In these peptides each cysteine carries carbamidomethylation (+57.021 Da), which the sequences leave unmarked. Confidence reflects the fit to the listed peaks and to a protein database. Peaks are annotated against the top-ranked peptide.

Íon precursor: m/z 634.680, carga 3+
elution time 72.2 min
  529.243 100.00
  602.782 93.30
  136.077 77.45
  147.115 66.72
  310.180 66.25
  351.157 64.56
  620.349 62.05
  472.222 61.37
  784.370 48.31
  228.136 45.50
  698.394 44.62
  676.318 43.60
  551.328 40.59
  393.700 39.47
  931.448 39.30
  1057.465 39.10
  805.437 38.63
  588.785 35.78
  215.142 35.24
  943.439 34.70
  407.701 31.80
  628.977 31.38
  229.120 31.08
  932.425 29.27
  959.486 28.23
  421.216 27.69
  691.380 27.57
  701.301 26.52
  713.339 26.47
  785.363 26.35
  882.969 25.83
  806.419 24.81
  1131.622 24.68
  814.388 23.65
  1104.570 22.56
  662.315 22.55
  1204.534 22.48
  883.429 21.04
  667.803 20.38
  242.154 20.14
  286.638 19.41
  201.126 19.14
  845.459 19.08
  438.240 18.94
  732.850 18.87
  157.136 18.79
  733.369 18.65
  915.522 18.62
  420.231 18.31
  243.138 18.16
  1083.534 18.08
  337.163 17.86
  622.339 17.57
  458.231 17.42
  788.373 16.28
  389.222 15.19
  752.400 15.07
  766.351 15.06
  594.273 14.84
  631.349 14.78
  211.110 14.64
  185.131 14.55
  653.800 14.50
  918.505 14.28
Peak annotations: y1 +K = 147.12, y5 = 620.35, y6 +A = 691.38, y7 +N = 805.44, y8 +L = 918.51, y10 +GE = 1104.57, b2 +VQ = 228.14, b2-NH3 = 211.11, b4-H2O = 438.24
Suggested sequence: VQLDTIQGELNAPTQFK
Assignment confidence: fairly high
Modifications: none
Molecular formula: C84H136N22O28
Theoretical neutral mass: 1900.9894 Da
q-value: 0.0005
Protein match: Nucleoporin p54 (NUP54, Q7Z3B4)
Location: 412-428
Residues the ladder does not order: V1-Q2, L3-Q7, G8-E9, P13-F16

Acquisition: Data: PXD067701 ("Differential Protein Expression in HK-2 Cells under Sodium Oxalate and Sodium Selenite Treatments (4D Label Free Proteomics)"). The sample was prepared from Homo sapiens. Sample conditions: strain: HK-2; material: cells. Protease for the digest: trypsin. Data were collected with HCD fragmentation on Q Exactive.